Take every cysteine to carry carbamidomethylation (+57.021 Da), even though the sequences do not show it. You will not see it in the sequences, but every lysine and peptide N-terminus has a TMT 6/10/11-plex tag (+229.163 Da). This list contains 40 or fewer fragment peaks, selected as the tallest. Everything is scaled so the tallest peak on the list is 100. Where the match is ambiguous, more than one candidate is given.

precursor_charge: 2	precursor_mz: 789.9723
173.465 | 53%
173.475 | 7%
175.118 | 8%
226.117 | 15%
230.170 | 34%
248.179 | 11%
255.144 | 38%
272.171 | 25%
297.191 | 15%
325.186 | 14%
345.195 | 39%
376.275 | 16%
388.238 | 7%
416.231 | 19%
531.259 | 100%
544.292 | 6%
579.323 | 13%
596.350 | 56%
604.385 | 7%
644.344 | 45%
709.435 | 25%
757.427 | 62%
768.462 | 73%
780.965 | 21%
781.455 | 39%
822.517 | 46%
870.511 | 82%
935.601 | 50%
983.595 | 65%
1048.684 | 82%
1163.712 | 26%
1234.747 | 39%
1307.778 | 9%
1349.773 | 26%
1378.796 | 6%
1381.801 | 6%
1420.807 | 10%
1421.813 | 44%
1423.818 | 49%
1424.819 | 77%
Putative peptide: DADIIIIPAGVPR, probability 0.99
PTMs: only the fixed ones
Chemical formula: C69[13C]4H124N17[15N]O20
Monoisotopic mass: 1577.9344 Da
Precursor mass error: -2.7 ppm
Intensity explained: 70%
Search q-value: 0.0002
Taxon: Chaetomium thermophilum
Precursor neutral mass: 1577.930 Da
Order not shown by the fragments: P8-V11
Peaks accounted for:
* 175.118 = y1
* 226.117 = int PAG
* 230.170 = cleaved tag
* 255.144 = y2-NH3
* 272.171 = y2
* 325.186 = int PAGV
* 345.195 = b1
* 388.238 = a2
* 416.231 = b2
* 531.259 = b3
* 579.323 = y6-NH3
* 596.350 = y6
* 644.344 = b4
* 709.435 = y7
* 757.427 = b5
* 780.965 = precursor-H2O++
* 781.455 = precursor-NH3++
* 822.517 = y8
* 870.511 = b6
* 935.601 = y9
* 983.595 = b7
* 1048.684 = y10
* 1163.712 = y11
* 1234.747 = y12
* 1307.778 = b11

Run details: The sample was taken from Thermochaetoides thermophila. Proteins were digested with trypsin. Instrument = Q Exactive Plus; fragmentation = HCD.